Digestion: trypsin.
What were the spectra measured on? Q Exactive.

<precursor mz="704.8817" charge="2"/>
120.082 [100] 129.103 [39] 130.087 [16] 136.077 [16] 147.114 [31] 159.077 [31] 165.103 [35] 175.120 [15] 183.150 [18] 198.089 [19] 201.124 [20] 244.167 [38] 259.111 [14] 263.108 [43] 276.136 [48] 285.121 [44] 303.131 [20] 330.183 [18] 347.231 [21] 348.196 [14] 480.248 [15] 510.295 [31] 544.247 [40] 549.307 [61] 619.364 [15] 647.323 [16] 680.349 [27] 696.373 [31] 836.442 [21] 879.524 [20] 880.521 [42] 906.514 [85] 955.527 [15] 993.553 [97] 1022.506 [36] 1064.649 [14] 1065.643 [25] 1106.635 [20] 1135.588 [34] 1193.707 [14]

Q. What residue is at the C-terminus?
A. K, lysine.

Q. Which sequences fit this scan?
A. ASGSISPLWYSIK
Chance of being right: 0.99
Runners-up: none found

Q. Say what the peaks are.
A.
147.11 → y1
347.23 → y3
510.30 → y4
696.37 → y5
906.51 → y7
993.55 → y8
1106.64 → y9
159.08 → b2
303.13 → b4
129.10 → y1-18
130.09 → y1-17
198.09 → b3-18
285.12 → b4-18
647.32 → int(PLWYS)
136.08 → immonium Y

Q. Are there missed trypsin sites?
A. Zero missed sites.

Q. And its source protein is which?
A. Fe(3+)-Zn(2+) purple acid phosphatase 12 (PAP12, Q38924), residues 262 to 274; number of other genes with the same peptide: 2.

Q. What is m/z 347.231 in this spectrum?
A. m/z: 347.231 | Ion: y3 | Description: the last 3 residues (SIK), charge 1+